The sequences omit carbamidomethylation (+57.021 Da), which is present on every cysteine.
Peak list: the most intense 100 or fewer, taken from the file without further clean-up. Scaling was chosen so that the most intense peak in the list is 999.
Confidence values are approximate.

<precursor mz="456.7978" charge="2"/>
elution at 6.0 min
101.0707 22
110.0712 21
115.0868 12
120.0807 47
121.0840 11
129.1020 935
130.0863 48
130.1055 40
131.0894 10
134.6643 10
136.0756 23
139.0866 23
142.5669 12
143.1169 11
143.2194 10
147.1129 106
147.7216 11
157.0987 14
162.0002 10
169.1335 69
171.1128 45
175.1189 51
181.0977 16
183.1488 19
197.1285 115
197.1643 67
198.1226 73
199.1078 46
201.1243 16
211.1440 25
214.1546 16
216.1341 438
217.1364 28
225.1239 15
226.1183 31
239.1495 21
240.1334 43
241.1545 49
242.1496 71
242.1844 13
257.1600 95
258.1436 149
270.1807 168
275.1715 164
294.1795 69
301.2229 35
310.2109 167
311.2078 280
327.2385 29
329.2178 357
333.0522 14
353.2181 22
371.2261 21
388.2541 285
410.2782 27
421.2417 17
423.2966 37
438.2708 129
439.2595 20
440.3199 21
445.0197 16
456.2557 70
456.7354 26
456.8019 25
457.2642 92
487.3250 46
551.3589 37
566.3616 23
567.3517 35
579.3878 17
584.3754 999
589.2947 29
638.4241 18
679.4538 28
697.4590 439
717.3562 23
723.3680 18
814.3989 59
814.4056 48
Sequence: SKLPVLQK
Confidence: 0.99
Mods: none | Formula: C42H77N11O11 | Mass error: +0.7 ppm | Intensity explained: 78% | Bond coverage: 6 of 7 | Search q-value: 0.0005 | Observed mass: 911.581 Da | Stretches of unproven order: S1-K2
Fragment annotation:
ion	m/z
y1	147.1129
y2	275.1715
y3	388.2541
y4	487.3250
y5	584.3754
y6	697.4590
b2	216.1341
b3	329.2178
b6	638.4241
y1-H2O	129.1020
y1-NH3	130.0863
y2-H2O	257.1600
y2-NH3	258.1436
y3-NH3	371.2261
y5-NH3	567.3517
b2-H2O	198.1226
b2-NH3	199.1078
b3-H2O	311.2078
a3	301.2229
internal-PV-CO	169.1335
internal-LP-CO	183.1488
internal-PV	197.1285
internal-LP	211.1440
internal-LQ-CO	214.1546
internal-LQ	242.1496
internal-KL	242.1844
internal-LPV	310.2109
internal-LPVL	423.2966
internal-PVLQ	438.2708
Q immonium	101.0707
y1-H2O isotope	130.1055
y1-NH3 isotope	131.0894
b2 isotope	217.1364

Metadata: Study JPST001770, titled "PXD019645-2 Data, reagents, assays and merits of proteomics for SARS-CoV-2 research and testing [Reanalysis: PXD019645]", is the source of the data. Protein digestion was performed with trypsin. Instrument for these spectra: Orbitrap Fusion Lumos.